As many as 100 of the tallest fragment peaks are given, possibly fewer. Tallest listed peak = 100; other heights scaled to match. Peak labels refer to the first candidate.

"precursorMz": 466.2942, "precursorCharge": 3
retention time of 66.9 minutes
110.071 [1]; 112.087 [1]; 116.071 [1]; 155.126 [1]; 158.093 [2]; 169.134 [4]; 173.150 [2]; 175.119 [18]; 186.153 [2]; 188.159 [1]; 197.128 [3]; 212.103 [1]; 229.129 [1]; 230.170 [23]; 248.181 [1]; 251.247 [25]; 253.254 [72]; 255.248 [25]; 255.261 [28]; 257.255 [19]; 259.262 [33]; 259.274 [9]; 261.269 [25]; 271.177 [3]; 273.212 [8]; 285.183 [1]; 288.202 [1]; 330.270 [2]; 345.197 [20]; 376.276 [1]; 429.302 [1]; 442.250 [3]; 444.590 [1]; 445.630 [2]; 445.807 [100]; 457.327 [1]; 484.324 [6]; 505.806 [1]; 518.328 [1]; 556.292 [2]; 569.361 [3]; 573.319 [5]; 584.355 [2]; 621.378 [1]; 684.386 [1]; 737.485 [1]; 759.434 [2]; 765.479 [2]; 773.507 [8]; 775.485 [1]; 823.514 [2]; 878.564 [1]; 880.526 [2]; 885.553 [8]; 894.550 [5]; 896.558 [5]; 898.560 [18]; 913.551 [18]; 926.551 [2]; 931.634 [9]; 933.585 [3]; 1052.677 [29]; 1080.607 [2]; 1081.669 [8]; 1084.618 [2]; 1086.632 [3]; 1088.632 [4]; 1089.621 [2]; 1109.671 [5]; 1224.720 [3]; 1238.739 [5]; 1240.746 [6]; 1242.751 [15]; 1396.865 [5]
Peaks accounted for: 1052.677 [y7] | 230.170 [whole tag] | 345.197 [b1] | 913.551 [b4] | 175.119 [y1] | 885.553 [a4] | 1081.669 [a6] | 484.324 [y4] | 1396.865 [p] | 1109.671 [b6] | 442.250 [b2] | 271.177 [y2-NH3] | 556.292 [b3] | 158.093 [y1-NH3] | 505.806 [b5++] | 518.328 [y7-NH3++] | 288.202 [y2] | 112.087 [imm R-NH3]
Leading candidate: (tmt)-DPNK(tmt)PVIR
Reliability: very high, 99%
Could also be: none close
Monoisotopic mass: 1395.8604 Da
Bond coverage: 7 of 7
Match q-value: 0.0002
Species: Mytilus galloprovincialis
Precursor neutral mass: 1395.861 Da
Residues whose order the peaks leave open: none

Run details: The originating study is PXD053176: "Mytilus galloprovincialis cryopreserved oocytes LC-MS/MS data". The sample analysed here came from Mytilus galloprovincialis. Sample details: material: oocytes; multiplexed conditions: seawater control, DMSO 1.5 M, ethylene glycol 1.5 M, each cryoprotectant with flash freezing or monitored slow freezing; fraction: 5. The protein sample was treated with trypsin for digestion. Tandem mass spectra were obtained on LTQ Orbitrap Elite.